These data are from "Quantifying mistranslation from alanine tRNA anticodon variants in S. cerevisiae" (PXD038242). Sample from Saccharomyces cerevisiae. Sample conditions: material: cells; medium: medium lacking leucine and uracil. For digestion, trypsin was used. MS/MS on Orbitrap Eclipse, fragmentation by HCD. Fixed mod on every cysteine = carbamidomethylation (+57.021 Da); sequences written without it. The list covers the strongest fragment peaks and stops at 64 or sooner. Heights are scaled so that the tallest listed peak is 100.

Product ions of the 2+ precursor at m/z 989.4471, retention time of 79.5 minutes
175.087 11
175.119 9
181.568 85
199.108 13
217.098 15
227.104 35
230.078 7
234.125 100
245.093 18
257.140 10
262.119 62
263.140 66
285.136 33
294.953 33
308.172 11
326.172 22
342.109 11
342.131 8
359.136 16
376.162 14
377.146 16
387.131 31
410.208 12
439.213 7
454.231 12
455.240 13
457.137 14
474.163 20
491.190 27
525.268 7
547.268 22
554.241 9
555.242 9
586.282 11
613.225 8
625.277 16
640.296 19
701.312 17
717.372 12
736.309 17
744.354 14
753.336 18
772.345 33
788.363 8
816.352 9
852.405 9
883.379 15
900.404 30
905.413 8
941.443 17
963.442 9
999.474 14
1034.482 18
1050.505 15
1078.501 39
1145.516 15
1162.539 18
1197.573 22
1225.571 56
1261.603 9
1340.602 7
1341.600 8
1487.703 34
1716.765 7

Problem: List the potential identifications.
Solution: NFNDPEVQADMK[Acetyl]HFPF
P(correct): 99%

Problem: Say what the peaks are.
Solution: 263.140 (y2), 410.208 (y3), 547.268 (y4), 717.372 (y5), 963.442 (y7), 1034.482 (y8), 1162.539 (y9), 1261.603 (y10), 1487.703 (y12), 744.354 (y12 2+), 1716.765 (y14), 262.119 (b2), 376.162 (b3), 491.190 (b4), 816.352 (b7), 1145.516 (y9-NH3), 245.093 (b2-NH3), 359.136 (b3-NH3), 474.163 (b4-NH3), 234.125 (a2), 788.363 (a7), 326.172 (int. PEV), 342.131 (int. DPE), 377.146 (int. FND), 439.213 (int. MK[Acetyl]H), 454.231 (int. PEVQ), 455.240 (int. K[Acetyl]HF), 525.268 (int. PEVQA), 554.241 (int. DMK[Acetyl]H), 586.282 (int. MK[Acetyl]HF), 640.296 (int. PEVQAD)

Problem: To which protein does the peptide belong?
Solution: Heat shock protein SSA1 (SSA1, P10591), residues 75 to 90.

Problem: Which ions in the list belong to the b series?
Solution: b2, b3, b4 and b7.

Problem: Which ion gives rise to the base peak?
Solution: Ion a2 is the peak at m/z 234.125: the first 2 residues (NF), charge 1+, minus CO.